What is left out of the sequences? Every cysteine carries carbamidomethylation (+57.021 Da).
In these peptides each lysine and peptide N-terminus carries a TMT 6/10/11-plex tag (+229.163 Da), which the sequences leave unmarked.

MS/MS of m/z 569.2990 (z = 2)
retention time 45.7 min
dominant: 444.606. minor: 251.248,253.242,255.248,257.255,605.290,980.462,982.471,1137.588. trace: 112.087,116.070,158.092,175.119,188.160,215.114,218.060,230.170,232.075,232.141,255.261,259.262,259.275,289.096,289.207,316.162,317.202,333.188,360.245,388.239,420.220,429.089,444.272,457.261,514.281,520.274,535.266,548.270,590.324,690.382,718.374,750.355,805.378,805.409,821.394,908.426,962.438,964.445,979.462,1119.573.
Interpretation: SACGISTGR (99%)
PTMs: only the fixed ones
Chemical formula: C42[13C]4H81N14[15N]O16S
Error: +2.1 ppm
Share of listed intensity explained: 29%
Bond coverage: 8 of 8
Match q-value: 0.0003
Residues whose order the peaks leave open: none
Interpreted peaks: R-NH3 immonium (112.09), y1-NH3 (158.09), y1 (175.12), y2-NH3 (215.11), intact tag (230.17), y2 (232.14), a1 (289.21), y3-NH3 (316.16), b1 (317.20), y3 (333.19), a2 (360.25), b2 (388.24), y4 (420.22), a3 (520.27), b3 (548.27), y6 (590.32), b4 (605.29), a5 (690.38), b5 (718.37), y7 (750.36), b6 (805.41), y8 (821.39), parent (1137.59)

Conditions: The sample under study is from Cyprinodon variegatus. The sample: run type: fraction series; material: liver; sex: male; TMT mix: 5 ethinyl estradiol 100 ng/L pools and 5 solvent control (DMSO) pools; time: 7 days exposure. The sample was digested using trypsin. Note that the instrument was LTQ Orbitrap Elite.